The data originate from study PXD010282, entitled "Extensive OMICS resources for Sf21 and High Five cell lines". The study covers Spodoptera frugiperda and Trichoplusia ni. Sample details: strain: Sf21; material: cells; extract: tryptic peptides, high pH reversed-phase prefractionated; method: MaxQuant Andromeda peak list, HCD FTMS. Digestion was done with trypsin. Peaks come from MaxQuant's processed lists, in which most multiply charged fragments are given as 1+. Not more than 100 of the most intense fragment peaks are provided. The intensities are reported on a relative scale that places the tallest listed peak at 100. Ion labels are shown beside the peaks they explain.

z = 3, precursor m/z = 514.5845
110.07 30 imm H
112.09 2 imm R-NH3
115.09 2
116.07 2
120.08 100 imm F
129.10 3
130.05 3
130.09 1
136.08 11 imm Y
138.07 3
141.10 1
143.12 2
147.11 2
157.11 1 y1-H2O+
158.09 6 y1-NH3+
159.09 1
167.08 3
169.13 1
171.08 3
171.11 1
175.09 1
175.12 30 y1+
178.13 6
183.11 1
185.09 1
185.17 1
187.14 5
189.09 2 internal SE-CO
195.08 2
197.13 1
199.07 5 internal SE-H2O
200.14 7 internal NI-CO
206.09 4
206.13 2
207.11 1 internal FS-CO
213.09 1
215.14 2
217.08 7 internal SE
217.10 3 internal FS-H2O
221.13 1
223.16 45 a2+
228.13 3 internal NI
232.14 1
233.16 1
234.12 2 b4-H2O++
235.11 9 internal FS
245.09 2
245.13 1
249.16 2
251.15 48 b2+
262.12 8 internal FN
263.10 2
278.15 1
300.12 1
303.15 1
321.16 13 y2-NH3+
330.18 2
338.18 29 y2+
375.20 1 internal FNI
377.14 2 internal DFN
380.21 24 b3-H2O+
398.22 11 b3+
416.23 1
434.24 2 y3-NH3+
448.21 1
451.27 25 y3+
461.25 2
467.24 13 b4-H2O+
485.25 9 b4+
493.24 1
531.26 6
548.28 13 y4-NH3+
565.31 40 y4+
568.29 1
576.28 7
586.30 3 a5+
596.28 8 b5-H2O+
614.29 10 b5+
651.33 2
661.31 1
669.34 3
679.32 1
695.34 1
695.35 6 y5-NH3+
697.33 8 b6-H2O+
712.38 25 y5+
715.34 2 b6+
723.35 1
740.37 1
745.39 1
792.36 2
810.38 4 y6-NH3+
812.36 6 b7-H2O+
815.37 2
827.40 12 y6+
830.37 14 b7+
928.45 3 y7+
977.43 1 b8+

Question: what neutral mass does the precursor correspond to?
The m/z less the proton mass (1.00728), all multiplied by 3, is 1540.732 Da.

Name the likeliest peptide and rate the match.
{"HIFSETDFNIYR": "almost certain"}

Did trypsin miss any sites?
None.

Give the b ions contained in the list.
b2, b3, b4, b5, b6, b7 and b8.

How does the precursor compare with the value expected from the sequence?
The m/z should be 514.5843 in theory, so the error is +0.4 ppm.